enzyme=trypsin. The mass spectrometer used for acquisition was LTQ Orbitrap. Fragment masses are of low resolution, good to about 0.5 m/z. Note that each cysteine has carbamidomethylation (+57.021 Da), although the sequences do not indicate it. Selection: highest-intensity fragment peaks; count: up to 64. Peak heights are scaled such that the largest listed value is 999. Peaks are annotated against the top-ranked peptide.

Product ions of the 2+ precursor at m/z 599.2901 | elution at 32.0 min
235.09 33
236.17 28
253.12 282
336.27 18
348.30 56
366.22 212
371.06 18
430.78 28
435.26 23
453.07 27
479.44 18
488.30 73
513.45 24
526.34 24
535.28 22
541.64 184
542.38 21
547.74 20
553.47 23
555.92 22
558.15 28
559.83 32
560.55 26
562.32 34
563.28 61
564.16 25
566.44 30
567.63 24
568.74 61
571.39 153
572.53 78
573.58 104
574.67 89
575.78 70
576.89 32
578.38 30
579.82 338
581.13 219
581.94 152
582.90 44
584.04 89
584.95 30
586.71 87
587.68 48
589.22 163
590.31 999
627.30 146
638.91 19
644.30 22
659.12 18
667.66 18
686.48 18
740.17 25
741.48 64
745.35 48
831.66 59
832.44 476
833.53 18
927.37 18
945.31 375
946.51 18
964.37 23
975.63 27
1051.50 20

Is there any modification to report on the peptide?
Yes, this peptide carries a heavy SILAC label on K10.

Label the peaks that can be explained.
513.45 [y4]; 644.30 [y5 +M]; 745.35 [y6 +T]; 832.44 [y7 +S]; 945.31 [y8 +I]; 541.64 [y9 2+ +H]; 253.12 [b2 +DH]; 366.22 [b3 +I]; 627.30 [y5-NH3]; 235.09 [b2-H2O]; 348.30 [b3-H2O]; 435.26 [b4-H2O]; 590.31 [p-H2O 2+]; 833.53 [y7 iso1]; 946.51 [y8 iso1]

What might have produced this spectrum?
DHISTMCLSK[Label:13C(6)]
Conf.: confident, 99%

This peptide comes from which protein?
Translation initiation factor eIF2B subunit epsilon (GCD6, P32501), residues 161 to 170.

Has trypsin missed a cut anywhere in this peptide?
It has none.

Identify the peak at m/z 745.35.
The signal at m/z 745.35 is annotated y6: the last 6 residues (TMCLSK), charge 1+.